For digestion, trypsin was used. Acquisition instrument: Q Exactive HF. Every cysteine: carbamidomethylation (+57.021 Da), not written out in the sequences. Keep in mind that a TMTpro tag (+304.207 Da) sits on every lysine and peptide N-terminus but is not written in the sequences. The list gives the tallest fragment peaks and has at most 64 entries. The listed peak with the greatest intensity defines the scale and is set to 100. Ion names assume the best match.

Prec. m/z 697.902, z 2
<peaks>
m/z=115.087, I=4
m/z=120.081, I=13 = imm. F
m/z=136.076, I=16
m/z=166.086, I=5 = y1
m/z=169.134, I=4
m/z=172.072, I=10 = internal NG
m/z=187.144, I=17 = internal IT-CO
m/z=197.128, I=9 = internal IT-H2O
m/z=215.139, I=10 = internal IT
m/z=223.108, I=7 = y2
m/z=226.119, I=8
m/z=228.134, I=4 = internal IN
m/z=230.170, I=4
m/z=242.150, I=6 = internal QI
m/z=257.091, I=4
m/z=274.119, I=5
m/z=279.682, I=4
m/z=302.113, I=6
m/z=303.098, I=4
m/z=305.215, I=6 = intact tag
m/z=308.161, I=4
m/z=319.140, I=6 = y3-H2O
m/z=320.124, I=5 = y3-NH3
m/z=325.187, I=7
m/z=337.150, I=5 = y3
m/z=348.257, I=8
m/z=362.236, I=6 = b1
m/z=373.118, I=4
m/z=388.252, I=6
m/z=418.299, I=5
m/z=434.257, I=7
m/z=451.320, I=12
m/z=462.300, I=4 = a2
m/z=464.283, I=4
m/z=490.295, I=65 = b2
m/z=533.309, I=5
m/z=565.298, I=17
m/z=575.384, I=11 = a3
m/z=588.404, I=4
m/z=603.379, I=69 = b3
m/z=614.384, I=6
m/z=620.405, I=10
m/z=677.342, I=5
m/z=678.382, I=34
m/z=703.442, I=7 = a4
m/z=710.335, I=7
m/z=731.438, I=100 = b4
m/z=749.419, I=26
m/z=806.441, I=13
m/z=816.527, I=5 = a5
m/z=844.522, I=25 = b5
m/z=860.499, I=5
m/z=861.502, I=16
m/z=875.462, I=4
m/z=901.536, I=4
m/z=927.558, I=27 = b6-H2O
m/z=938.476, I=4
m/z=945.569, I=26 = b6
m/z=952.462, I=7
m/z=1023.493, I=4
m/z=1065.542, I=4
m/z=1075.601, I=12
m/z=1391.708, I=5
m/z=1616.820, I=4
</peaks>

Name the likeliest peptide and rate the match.
GQIQITINGF - 99%

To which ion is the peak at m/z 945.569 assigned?
m/z 945.569: b6, the first 6 residues (GQIQIT), charge 1+.

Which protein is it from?
UDP-N-acetylglucosamine--peptide N-acetylglucosaminyltransferase 110 kDa subunit (Ogt, P56558), residues 783 to 792.

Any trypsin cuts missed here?
No site was missed.